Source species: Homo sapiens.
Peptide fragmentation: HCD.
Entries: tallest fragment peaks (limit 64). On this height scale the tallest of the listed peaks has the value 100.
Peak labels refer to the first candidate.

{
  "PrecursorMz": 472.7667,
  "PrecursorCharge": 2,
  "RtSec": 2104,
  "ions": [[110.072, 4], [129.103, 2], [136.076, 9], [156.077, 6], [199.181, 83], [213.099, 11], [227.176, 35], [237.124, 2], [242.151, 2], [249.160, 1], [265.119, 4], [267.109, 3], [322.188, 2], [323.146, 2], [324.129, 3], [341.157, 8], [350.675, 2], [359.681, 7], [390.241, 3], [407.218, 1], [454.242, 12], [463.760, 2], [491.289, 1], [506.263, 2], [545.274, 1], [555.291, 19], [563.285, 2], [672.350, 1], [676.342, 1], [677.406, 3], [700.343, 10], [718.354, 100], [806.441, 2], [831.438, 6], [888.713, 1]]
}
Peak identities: 110.072 (Imm-H) | 136.076 (Imm-Y) | 156.077 (y(1)+) | 199.181 (a(2)+) | 213.099 (y(2)+) | 227.176 (b(2)+) | 237.124 (YT-CO internal) | 242.151 (LQ internal) | 265.119 (YT internal) | 323.146 (y(3)-H2O+) | 324.129 (y(3)-NH3+) | 341.157 (y(3)+) | 350.675 (y(6)-H2O++) | 359.681 (y(6)++) | 390.241 (b(3)+) | 407.218 (y(7)-H2O++) | 454.242 (y(4)+) | 463.760 (precursor-H2O++) | 491.289 (b(4)+) | 506.263 (YTLQ internal) | 555.291 (y(5)+) | 700.343 (y(6)-H2O+) | 718.354 (y(6)+) | 831.438 (y(7)+)
Top candidate: LIYTLQGH
Reliability: secure
Theoretical neutral mass: 943.5127 Da; Mass error: +6.5 ppm; Bond coverage: 7 of 7; Taxon: Homo sapiens; Measured neutral mass: 943.519 Da; Stretches of unproven order: none